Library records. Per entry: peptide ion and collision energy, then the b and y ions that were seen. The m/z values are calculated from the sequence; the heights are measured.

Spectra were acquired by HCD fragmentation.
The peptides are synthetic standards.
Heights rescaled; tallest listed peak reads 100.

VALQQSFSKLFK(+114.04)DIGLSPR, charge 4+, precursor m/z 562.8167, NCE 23
693.385 | 100 y17+++
717.064 | 41 y18+++
529.309 | 38 y5
171.113 | 29 b2
655.690 | 28 y16+++
919.002 | 11 y15++
573.986 | 10 b14+++
613.004 | 10 y15+++
359.204 | 9 y3
472.288 | 7 y4
803.933 | 7 b13++
321.700 | 6 y6++
284.197 | 5 b3
737.922 | 5 y12++
811.457 | 5 y13++
854.973 | 5 y14++
536.291 | 4 b13+++
573.817 | 4 y9++
642.393 | 4 y6
757.420 | 4 y7
412.255 | 3 b4
500.283 | 3 y8++
551.816 | 3 b10++
625.351 | 3 b11++
860.475 | 3 b14++
272.172 | 2 y2
492.284 | 2 y12+++
495.274 | 2 b9++
540.314 | 2 b5
541.307 | 2 y13+++
570.318 | 2 y14+++
592.993 | 2 b15+++
630.359 | 2 y10++
630.688 | 2 b16+++
861.446 | 2 b8
627.346 | 1 b6
746.420 | 1 b12++

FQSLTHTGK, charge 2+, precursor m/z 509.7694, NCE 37
743.405 | 100 y7
305.182 | 52 y3
276.134 | 45 b2
442.241 | 43 y4
543.289 | 36 y5
147.113 | 19 y1
204.134 | 19 y2
656.373 | 17 y6
363.166 | 8 b3
871.463 | 4 y8

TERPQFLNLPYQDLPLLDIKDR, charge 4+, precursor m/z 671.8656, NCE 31
793.433 | 100 y13++
969.573 | 67 y8
986.505 | 56 b8
529.291 | 41 y13+++
550.298 | 32 b9++
1099.589 | 27 b9
493.756 | 26 b8++
759.378 | 26 b6
663.375 | 20 y11++
744.906 | 19 y12++
872.462 | 18 b7
646.352 | 16 y5
436.735 | 15 b7++
485.290 | 14 y8++
175.119 | 12 y1
1197.684 | 12 y10
612.310 | 11 b5
531.325 | 10 y4
1082.657 | 9 y9
849.975 | 8 y14++
380.193 | 7 b6++
418.241 | 6 y3
906.996 | 6 y15++
1325.742 | 6 y11
387.199 | 5 b3
599.346 | 5 y10++
231.098 | 4 b2
290.146 | 4 y2
566.986 | 4 y14+++
266.166 | 3 y4++
1488.806 | 3 y12

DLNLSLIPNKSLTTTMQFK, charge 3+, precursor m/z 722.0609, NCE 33
698.369 | 100 y12++
1395.730 | 58 y12
343.161 | 55 b3
229.118 | 48 b2
856.423 | 40 y7
1056.539 | 40 y9
755.376 | 29 y6
854.969 | 29 y15++
754.911 | 19 y13++
969.507 | 18 y8
654.328 | 16 y5
147.113 | 15 y1
294.181 | 15 y2
968.532 | 13 y17++
1184.634 | 13 y10
422.240 | 11 y3
456.245 | 11 b4
592.821 | 11 y10++
553.280 | 10 y4
1298.677 | 8 y11
649.842 | 7 y11++
911.511 | 6 y16++
543.277 | 4 b5

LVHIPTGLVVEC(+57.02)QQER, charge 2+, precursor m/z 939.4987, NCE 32
1415.695 | 100 y12
350.219 | 99 b3
463.303 | 18 b4
1528.779 | 8 y13
948.420 | 4 y7
708.351 | 3 y12++
720.309 | 3 y5
1047.489 | 3 y8
1217.594 | 3 y10
1318.642 | 3 y11
175.119 | 2 y1
764.893 | 2 y13++
833.422 | 2 y14++
849.352 | 2 y6
1160.573 | 2 y9

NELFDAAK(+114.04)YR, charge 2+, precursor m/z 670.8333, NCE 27
984.490 | 100 y7
837.421 | 65 y6
244.093 | 63 b2
357.177 | 40 b3
722.394 | 32 y5
1097.574 | 31 y8
651.357 | 24 y4
580.320 | 13 y3
338.182 | 12 y2
549.291 | 6 y8++
613.812 | 6 y9++
175.119 | 5 y1
504.245 | 4 b4
619.272 | 4 b5
492.749 | 2 y7++
690.309 | 2 b6
761.346 | 2 b7
1003.484 | 2 b8

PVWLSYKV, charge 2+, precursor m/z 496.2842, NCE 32
795.440 | 100 y6
496.277 | 98 y4
197.128 | 80 b2
246.181 | 57 y2
118.086 | 40 y1
383.208 | 33 b3
609.361 | 33 y5
894.508 | 26 y7
409.245 | 21 y3
583.324 | 11 b5
874.482 | 8 b7